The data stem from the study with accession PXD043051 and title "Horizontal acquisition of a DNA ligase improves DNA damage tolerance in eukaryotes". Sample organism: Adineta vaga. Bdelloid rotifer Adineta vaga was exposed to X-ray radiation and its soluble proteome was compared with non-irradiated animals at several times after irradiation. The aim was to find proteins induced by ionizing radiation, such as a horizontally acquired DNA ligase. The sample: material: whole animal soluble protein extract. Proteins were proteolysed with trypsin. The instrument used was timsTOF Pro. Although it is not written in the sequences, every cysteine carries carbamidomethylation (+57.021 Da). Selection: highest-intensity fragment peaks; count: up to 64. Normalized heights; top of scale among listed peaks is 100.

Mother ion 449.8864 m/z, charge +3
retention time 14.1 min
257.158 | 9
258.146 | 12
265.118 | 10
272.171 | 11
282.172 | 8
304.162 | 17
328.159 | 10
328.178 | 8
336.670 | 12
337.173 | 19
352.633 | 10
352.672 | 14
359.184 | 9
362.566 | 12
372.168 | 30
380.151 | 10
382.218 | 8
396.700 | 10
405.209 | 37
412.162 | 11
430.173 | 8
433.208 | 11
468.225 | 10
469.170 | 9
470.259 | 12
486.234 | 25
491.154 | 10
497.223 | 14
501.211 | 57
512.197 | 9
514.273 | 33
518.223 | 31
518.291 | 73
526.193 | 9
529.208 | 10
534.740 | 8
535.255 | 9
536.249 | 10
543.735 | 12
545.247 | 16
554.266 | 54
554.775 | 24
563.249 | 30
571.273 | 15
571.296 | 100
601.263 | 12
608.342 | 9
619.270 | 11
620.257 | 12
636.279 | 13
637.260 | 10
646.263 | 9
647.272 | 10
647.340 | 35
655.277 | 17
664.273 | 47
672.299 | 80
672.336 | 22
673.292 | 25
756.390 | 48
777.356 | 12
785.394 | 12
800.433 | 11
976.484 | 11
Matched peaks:
  272.171 y2
  514.273 y4
  571.296 y5
  976.484 y8
  372.168 b3
  501.211 b4
  664.273 b5
  777.356 b6
  382.218 y3-H2O
  554.266 y5-NH3
  646.263 b5-H2O
  636.279 a5
  412.162 int(HEY-H2O)
  430.173 int(HEY)
Peptide: YAHEYLGNQPR, probability 99%
Share of listed intensity explained: 32% | Bonds covered: 6 of 10 | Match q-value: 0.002 | Precursor neutral mass: 1346.637 Da